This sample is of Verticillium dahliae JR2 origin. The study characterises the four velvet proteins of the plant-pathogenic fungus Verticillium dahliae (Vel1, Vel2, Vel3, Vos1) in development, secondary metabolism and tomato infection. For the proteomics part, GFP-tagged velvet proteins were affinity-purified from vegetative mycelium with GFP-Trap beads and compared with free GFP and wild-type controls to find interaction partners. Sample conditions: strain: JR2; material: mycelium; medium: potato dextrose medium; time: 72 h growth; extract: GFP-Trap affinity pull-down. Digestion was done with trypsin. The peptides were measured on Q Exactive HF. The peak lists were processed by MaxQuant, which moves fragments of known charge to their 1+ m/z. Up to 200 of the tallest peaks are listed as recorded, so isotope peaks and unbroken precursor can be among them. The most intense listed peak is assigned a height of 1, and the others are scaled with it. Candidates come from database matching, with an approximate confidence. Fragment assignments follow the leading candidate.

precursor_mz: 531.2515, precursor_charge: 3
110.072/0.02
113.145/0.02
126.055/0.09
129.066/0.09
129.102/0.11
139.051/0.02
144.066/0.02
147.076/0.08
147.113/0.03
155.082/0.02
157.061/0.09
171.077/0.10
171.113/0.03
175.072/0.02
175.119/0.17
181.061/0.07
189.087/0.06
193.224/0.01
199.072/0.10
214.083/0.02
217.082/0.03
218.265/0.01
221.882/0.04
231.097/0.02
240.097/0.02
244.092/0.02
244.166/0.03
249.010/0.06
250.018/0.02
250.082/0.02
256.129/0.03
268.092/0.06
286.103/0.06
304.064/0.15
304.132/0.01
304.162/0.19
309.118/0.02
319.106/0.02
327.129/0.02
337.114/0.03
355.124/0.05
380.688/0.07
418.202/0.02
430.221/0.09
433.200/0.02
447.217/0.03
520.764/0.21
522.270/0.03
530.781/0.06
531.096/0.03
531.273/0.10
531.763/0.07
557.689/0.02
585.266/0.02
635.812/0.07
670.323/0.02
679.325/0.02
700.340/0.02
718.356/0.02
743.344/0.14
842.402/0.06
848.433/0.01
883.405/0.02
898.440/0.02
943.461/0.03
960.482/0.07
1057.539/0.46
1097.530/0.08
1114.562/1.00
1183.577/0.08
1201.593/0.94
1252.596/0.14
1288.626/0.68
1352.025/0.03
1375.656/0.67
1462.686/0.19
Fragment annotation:
175.119 y1
304.162 y2
433.200 y3
380.688 y6^2+
430.221 y7^2+
960.482 y8
1057.539 y9
1114.562 y10
1201.593 y11
1288.626 y12
1375.656 y13
1462.686 y14
217.082 b2
743.344 y6-NH3
943.461 y8-NH3
520.764 y9-NH3^2+
1097.530 y10-NH3
1183.577 y11-H2O
635.812 y12-H2O^2+
679.325 y13-H2O^2+
199.072 b2-H2O
286.103 b3-H2O
189.087 a2
147.076 internal SS-CO
155.082 internal GP
157.061 internal SS-H2O
175.072 internal SS
256.129 internal GPT
Peptide: ESSSSGPTVGNREER
Confidence: high, 90%
Formula: C61H102N22O28 | Monoisotopic mass: 1590.7234 Da | Matched intensity: 75% | Bond coverage: 12 of 14 | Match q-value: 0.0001 | Precursor neutral mass: 1590.733 Da